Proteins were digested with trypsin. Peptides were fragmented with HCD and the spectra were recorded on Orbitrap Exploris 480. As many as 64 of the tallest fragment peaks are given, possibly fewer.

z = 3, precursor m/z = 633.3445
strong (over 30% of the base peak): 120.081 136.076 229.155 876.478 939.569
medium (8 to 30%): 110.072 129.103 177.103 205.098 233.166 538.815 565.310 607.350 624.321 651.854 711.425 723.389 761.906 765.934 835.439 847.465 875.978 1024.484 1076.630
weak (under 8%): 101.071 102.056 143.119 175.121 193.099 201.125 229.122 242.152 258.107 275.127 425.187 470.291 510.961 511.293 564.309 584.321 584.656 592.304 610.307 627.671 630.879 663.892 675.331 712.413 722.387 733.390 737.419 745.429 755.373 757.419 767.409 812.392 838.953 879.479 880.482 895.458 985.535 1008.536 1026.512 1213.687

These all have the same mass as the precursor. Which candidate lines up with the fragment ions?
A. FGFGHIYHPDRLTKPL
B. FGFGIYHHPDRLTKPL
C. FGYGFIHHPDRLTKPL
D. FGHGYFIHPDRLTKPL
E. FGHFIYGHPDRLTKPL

C

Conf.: high
Fragment assignments: Imm-F = 120.081 | Imm-Y = 136.076 | y2 = 229.155 | y15²⁺ iso1 = 876.478 | y8 = 939.569 | y13²⁺ = 765.934 | y15²⁺ = 875.978 | b2 = 205.098 | y14²⁺ = 847.465 | y14³⁺ = 565.310 | Imm-H = 110.072 | y10²⁺ = 607.350 | y9 = 1076.630 | y9²⁺ = 538.815 | a2 = 177.103 | b14²⁺ = 835.439 | y13³⁺ iso1 = 511.293 | y12²⁺ = 737.419 | prec-NH3³⁺ = 627.671 | y11²⁺ = 663.892 | y8²⁺ = 470.291 | y10 = 1213.687 | internal HH = 275.127 | y15³⁺ iso1 = 584.656 | y13³⁺ = 510.961 | b4 = 425.187 | y14-NH3²⁺ = 838.953 | y15³⁺ = 584.321 | y13-NH3²⁺ = 757.419